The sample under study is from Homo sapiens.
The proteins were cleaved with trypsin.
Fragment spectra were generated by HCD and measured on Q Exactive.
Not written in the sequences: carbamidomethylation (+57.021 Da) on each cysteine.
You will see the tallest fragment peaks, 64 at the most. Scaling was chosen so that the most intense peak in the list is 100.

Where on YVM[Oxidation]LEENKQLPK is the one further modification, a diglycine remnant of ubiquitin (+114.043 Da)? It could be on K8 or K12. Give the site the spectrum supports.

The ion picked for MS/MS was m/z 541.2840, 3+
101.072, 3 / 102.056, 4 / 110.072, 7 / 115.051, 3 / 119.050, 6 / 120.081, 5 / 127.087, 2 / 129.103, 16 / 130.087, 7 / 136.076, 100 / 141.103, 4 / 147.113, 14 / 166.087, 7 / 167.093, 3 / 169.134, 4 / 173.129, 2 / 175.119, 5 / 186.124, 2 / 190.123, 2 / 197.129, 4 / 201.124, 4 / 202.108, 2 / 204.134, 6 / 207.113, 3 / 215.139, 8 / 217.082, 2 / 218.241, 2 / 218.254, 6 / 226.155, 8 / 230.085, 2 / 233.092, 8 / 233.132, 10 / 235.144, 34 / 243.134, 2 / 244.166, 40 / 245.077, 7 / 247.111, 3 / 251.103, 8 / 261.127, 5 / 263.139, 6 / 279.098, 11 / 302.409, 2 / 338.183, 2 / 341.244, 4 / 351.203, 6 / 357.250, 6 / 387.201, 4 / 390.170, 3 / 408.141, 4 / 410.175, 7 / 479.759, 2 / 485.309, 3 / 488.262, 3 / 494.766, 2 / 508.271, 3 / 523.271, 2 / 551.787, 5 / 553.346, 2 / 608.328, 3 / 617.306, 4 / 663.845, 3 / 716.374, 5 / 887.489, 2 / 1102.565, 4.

What is seen for y1 at 147.113, y2 at 244.166 and y3 at 357.250 fits K8 and does not fit K12. The modification lies on K8, hence YVM[Oxidation]LEENK[GG]QLPK.

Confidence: highly likely, 90%
Labelled peaks:
m/z 147.113: y1
m/z 244.166: y2
m/z 357.250: y3
m/z 485.309: y4
m/z 263.139: b2
m/z 410.175: b3
m/z 129.103: y1-H2O
m/z 130.087: y1-NH3
m/z 226.155: y2-H2O
m/z 235.144: a2
m/z 215.139: internal LE-CO
m/z 233.132: internal M[Oxidation]L-CO
m/z 243.134: internal LE
m/z 247.111: internal VM[Oxidation]
m/z 261.127: internal M[Oxidation]L
m/z 390.170: internal M[Oxidation]LE
m/z 101.072: immonium Q
m/z 102.056: immonium E
m/z 136.076: immonium Y